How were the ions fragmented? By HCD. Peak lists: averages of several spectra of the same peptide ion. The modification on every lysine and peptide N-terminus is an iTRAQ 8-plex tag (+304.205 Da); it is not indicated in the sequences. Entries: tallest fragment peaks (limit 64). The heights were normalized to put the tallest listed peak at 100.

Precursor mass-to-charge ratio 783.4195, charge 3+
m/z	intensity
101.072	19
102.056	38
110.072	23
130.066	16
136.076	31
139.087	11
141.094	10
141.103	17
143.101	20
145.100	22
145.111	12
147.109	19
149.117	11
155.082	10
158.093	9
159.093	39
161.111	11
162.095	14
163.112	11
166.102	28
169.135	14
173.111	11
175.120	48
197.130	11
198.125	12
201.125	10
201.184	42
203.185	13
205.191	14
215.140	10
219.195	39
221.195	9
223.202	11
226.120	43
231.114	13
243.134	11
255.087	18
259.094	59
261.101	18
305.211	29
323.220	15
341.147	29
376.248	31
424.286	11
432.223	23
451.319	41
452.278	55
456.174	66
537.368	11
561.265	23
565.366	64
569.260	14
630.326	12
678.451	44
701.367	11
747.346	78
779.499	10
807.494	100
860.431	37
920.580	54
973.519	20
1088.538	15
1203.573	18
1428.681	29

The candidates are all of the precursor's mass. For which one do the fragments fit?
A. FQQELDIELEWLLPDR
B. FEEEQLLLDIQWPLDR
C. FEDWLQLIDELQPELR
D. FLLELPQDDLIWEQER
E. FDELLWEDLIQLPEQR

D = FLLELPQDDLIWEQER. b and y ion matches: 2 for A, 2 for B, 2 for C, 14 for D and 3 for E.

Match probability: 0.99
Marked peaks: {"imm(Q)": 101.07, "imm(E)": 102.06, "y1-NH3": 158.09, "imm(W)": 159.09, "y1": 175.12, "PQ-CO internal": 198.13, "LE-CO internal": 215.14, "PQ internal": 226.12, "LE internal": 243.13, "whole tag": 305.21, "PQD internal": 341.15, "a1": 424.29, "y3": 432.22, "b1": 452.28, "PQDD internal": 456.17, "a2": 537.37, "y4": 561.27, "b2": 565.37, "PQDDL internal": 569.26, "b3": 678.45, "y5": 747.35, "a4": 779.50, "b4": 807.49, "y6": 860.43, "b5": 920.58, "y7": 973.52, "y8": 1088.54, "y9": 1203.57, "y11": 1428.68}